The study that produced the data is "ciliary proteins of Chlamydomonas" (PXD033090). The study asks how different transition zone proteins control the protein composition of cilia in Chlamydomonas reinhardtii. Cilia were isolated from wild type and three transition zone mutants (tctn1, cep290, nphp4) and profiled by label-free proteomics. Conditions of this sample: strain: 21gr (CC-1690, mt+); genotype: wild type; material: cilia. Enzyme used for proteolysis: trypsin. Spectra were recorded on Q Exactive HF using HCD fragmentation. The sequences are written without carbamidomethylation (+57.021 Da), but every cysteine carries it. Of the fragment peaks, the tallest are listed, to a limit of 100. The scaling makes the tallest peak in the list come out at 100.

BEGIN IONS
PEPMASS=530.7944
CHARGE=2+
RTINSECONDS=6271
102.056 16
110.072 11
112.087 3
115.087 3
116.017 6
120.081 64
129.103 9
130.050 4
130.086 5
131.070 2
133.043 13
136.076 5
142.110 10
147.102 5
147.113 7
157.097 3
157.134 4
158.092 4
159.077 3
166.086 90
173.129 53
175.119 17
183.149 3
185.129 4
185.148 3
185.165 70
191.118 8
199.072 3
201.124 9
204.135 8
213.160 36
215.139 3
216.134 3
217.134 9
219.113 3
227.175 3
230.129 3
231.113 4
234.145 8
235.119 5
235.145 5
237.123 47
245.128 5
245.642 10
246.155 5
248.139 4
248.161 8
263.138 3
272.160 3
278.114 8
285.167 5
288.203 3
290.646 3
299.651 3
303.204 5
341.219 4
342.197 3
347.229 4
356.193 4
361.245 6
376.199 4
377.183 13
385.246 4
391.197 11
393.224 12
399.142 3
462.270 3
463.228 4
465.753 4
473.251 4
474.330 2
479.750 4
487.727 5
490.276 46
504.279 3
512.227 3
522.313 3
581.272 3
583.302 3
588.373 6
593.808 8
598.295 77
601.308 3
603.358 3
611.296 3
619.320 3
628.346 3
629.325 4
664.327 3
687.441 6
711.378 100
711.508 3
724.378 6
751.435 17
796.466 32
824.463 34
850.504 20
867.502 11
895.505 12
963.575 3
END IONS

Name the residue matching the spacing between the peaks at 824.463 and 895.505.
With a residue mass of 71.037, alanine (A) matches the gap of 71.042.

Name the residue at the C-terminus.
It is phenylalanine (F).

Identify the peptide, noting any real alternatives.
RQPTDLIAF
Match probability: 95%

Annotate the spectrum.
112.087 immonium R-NH3
120.081 immonium F
166.086 y1
219.113 y2-H2O
237.123 y2
285.167 b2
290.646 b5-H2O(2+)
299.651 b5(2+)
356.193 b6(2+)
581.272 b5-NH3
598.295 b5
711.378 b6
796.466 a7
824.463 b7
867.502 a8
895.505 b8

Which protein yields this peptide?
Radial spoke protein 11 (PF25, Q27YU3), residues 32 to 40.

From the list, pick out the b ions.
b2, b5, b6, b7 and b8.

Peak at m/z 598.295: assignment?
Ion: b5. m/z: 598.295. Corresponds to the first 5 residues (RQPTD), charge 1+.